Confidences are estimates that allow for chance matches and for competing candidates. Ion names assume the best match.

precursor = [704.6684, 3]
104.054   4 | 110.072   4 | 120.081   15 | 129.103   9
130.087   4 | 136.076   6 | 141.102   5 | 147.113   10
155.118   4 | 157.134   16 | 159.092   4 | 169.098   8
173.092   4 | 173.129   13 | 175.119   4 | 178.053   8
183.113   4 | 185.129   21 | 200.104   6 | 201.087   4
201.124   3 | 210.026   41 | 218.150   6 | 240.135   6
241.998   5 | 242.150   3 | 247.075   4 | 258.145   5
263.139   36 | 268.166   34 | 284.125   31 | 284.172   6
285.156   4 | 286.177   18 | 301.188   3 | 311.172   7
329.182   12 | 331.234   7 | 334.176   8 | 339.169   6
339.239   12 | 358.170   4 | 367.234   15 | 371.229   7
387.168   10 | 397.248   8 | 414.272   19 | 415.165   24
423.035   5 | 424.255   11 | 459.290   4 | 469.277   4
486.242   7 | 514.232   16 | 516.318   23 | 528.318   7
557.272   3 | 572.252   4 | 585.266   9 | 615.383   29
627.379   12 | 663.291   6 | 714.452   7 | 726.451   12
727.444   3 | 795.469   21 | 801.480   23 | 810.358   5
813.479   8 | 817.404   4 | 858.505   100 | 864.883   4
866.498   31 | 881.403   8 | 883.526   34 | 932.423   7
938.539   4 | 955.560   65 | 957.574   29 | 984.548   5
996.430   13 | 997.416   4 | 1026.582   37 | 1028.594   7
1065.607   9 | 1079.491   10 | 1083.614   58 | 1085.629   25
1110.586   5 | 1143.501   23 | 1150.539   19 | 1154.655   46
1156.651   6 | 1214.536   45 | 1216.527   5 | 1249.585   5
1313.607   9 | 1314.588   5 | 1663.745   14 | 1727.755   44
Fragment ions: 147.11: y1 +K | 284.17: y2 +H | 663.29: y5 +M[Oxidation]TM | 810.36: y6 +F | 881.40: y7 +A | 996.43: y8 +D | 1143.50: y9 +F | 572.25: y9²⁺ | 1214.54: y10 +A | 1313.61: y11 +V | 1727.76: y15 | 185.13: b2 +LA | 286.18: b3 +T | 129.10: y1-H2O | 130.09: y1-NH3 | 817.40: y7-CH4SO | 1150.54: y10-CH4SO | 268.17: b3-H2O | 367.23: b4-H2O | 157.13: a2 | 284.13: int(PAD) | 415.17: int(PADM) | 514.23: int(PADMV) | 104.05: imm. M | 110.07: imm. H | 120.08: imm. F
Match: LATVPADMVAFDAFM[Oxidation]TMHK
Match probability: 0.55
Close rivals: LATVPADMVAFDAFMTM[Oxidation]HK 0.45
Positional isomers that this scan does not fully resolve.
Protein's organism: Acanthamoeba castellanii
Precursor neutral mass: 2110.983 Da

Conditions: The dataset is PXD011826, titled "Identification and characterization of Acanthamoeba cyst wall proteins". This one is from Acanthamoeba castellanii str. Neff. Sample details: strain: Neff; material: purified mature cyst walls. Digested with trypsin.